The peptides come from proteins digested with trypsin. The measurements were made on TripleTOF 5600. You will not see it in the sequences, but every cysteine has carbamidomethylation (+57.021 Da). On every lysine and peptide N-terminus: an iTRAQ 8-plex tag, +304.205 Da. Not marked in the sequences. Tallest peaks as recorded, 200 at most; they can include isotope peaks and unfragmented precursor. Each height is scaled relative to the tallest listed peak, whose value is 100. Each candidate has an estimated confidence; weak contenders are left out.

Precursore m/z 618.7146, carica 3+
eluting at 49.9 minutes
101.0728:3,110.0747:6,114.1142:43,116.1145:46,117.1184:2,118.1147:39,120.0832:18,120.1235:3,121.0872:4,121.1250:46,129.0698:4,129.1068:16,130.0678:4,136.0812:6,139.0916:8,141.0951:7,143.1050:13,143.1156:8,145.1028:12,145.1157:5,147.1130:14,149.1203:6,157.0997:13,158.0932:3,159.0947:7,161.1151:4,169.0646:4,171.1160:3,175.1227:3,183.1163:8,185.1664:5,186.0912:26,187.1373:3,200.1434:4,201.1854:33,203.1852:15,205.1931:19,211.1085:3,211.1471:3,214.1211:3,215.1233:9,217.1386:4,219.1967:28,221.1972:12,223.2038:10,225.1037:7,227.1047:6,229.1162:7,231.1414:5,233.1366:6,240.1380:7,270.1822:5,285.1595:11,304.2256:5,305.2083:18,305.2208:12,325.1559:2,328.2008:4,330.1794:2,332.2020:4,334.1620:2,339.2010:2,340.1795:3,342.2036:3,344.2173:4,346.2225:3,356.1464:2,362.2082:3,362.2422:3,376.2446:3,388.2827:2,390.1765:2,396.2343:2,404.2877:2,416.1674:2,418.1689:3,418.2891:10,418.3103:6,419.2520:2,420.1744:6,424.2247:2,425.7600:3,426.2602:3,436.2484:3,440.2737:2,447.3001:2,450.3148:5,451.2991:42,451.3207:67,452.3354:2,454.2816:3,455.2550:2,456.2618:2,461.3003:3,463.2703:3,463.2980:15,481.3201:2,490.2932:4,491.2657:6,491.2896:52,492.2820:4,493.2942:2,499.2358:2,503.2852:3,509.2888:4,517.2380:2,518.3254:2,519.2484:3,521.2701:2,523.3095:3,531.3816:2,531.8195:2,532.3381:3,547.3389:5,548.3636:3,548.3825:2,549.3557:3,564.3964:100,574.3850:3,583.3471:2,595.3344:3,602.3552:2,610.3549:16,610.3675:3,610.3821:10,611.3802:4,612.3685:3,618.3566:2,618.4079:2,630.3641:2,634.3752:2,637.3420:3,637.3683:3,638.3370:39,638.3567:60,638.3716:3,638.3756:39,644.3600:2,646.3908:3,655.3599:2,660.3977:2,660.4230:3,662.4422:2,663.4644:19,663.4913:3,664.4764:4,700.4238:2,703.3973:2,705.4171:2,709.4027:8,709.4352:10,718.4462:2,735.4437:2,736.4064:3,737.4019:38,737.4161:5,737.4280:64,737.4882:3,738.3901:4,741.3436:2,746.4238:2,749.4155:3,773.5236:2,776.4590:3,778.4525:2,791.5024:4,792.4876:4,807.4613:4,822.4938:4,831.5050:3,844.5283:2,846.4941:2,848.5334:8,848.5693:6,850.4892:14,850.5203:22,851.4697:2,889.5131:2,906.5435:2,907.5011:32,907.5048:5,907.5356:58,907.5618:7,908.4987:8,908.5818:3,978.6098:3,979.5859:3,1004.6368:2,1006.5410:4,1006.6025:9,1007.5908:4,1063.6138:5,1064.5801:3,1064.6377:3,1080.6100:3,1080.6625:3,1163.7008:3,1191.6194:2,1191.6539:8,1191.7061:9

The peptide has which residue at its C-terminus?
That is lysine (K).

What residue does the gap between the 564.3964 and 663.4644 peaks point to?
Gap 99.0680: valine (V), residue mass 99.0684.

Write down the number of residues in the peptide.
It contains 11 residues.

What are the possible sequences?
WFVLGVGQVIK
Chance of being right: 99%
Next best: -

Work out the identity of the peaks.
114.1142 reporter
116.1145 reporter
117.1184 reporter
118.1147 reporter
159.0947 immonium W
270.1822 internal-VLG
451.3207 y1
463.2980 a1
491.2896 b1
564.3964 y2
610.3549 a2
638.3567 b2
663.4644 y3
709.4352 a3
737.4280 b3
848.5334 y5
850.5203 b4
889.5131 b5-H2O
907.5356 b5
978.6098 a6
1004.6368 y7
1006.6025 b6
1063.6138 b7
1191.7061 b8

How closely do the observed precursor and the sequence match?
The theoretical value, m/z 618.7202, yields a relative error of -9.1 ppm.

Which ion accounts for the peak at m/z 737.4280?
The m/z 737.4280 peak is b3, meaning the first 3 residues (WFV), charge 1+.

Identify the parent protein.
peptidylprolyl isomerase (FKBP7, A0ABI7ZSU8), residues 84 to 94.

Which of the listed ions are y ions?
y1, y2, y3, y5 and y7.